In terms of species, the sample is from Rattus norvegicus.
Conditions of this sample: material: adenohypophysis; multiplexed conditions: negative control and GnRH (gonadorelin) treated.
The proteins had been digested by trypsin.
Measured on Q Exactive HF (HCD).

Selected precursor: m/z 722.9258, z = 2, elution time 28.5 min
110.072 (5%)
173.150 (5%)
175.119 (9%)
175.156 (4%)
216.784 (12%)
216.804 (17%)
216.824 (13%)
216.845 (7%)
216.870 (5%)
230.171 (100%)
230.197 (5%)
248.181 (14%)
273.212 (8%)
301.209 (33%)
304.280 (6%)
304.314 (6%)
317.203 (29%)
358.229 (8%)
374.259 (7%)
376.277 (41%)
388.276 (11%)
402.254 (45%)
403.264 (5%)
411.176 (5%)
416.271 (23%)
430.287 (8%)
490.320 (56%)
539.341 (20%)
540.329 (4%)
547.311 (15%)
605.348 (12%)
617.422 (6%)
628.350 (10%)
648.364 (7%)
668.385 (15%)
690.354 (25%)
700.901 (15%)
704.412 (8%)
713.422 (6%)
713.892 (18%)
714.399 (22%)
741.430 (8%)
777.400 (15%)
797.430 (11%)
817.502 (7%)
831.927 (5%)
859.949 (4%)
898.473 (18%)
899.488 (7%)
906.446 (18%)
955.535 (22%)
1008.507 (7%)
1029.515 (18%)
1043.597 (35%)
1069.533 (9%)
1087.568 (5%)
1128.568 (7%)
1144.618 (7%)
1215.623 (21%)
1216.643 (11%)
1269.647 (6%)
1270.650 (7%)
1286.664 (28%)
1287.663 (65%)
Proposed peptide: (tmt)-ATPEIVDNK(tmt)
Est. probability: 99%
Close rivals: none found
PTMs: a TMT 6/10/11-plex tag on the N-terminus and a TMT 6/10/11-plex tag on K9; Mass error: +2.2 ppm; Matched intensity: 39%; Protein: Filamin B (Flnb, A0A0G2JXT8); Observed mass: 1443.837 Da; Residues the ladder does not order: P3-E4
Peak labels: cleaved tag 230.171 | a1 273.212 | b1 301.209 | a2 374.259 | y1 376.277 | b2 402.254 | y2 490.320 | y3 605.348 | b4 628.350 | y4 704.412 | b5 741.430 | y5 817.502 | b7 955.535 | y7 1043.597